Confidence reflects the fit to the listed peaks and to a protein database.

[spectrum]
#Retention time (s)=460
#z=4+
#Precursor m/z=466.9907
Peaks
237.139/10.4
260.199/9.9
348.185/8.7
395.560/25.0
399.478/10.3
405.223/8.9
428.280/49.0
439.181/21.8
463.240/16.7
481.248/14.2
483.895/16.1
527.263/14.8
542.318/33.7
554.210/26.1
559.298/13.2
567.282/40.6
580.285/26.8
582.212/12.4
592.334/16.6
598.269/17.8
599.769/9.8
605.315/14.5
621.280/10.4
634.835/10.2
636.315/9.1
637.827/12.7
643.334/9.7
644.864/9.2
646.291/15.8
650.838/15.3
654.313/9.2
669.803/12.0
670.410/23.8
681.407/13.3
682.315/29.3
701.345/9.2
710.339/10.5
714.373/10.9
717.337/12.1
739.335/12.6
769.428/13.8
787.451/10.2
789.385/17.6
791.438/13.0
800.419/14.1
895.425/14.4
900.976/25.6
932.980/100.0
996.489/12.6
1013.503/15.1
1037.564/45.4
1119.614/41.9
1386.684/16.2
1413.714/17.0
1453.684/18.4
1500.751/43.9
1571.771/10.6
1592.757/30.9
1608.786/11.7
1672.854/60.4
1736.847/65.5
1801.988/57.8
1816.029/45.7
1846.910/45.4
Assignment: KHVSDDM(ox)KTHKNPALK
Match probability: 0.99
Modified residues: oxidation on M7
Formula: C79H133N25O25S
Cleavages seen: 10 of 15
Taxon: Rattus norvegicus
Neutral mass: 1863.934 Da
Stretches of unproven order: M7-H10, P13-A14, L15-K16
Assigned peaks: y2 (260.199) | y4 (428.280) | int(THKN) (481.248) | y5 (542.318) | b5 (567.282) | y10^2 (592.334) | b10^2 (598.269) | a6 (654.313) | y6 (670.410) | b6 (682.315) | b12-H2O^2 (710.339) | y14^2 (800.419) | precursor^2 (932.980) | y12 (1413.714) | y13 (1500.751) | y15-CH4SO (1672.854) | y15 (1736.847)

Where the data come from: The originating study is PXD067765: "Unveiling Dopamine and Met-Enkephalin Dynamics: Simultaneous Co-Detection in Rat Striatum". Sample: Rattus norvegicus. Prep note: protease digestion skipped. Note that the instrument was timsTOF Pro 2.